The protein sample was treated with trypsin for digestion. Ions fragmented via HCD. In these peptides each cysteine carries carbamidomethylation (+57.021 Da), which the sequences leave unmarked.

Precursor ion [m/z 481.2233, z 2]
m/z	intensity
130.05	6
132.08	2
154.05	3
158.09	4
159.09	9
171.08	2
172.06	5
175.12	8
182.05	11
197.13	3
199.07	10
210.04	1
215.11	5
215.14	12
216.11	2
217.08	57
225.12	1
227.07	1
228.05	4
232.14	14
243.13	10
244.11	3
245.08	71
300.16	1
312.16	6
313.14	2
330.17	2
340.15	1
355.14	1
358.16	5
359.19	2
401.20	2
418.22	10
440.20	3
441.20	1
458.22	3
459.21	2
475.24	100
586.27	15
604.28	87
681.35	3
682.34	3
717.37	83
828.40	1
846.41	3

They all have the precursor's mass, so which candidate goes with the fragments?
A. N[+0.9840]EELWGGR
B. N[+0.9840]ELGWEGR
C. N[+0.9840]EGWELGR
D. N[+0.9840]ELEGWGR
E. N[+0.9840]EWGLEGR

Candidate D: N[+0.9840]ELEGWGR.

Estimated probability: 0.99
Fragment matches:
y1: 175.12
y2: 232.14
y3: 418.22
y4: 475.24
y5: 604.28
y6: 717.37
y6(2+): 359.19
y7: 846.41
b2: 245.08
b3: 358.16
y1-NH3: 158.09
y2-NH3: 215.11
y3-NH3: 401.20
y4-NH3: 458.22
y5-H2O: 586.27
y7-H2O: 828.40
b2-H2O: 227.07
b2-NH3: 228.05
b3-H2O: 340.15
a2: 217.08
a3: 330.17
internal EL-CO: 215.14
internal GW-CO: 216.11
internal EL-H2O: 225.12
internal EL: 243.13
internal GW: 244.11
internal LEG: 300.16
W immonium: 159.09